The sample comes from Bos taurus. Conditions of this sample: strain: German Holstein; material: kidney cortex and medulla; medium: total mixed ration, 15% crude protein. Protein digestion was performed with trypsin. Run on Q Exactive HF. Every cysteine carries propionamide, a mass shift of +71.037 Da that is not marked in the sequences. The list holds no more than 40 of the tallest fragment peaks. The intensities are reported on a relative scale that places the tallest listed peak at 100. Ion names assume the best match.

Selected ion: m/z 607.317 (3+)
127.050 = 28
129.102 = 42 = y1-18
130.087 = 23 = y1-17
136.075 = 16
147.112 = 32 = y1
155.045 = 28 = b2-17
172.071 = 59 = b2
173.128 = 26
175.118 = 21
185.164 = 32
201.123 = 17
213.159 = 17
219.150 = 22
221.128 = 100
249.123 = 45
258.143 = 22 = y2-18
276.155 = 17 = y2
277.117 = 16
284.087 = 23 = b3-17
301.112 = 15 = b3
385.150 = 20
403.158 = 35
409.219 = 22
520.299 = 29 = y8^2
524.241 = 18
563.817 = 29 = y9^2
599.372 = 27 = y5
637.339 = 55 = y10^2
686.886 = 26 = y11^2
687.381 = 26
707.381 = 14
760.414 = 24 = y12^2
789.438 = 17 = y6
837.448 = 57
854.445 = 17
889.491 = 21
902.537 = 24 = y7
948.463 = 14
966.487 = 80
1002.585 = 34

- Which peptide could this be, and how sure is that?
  {"GNEFVFSHLW(kyn)PLIEK": "probable, 90%"}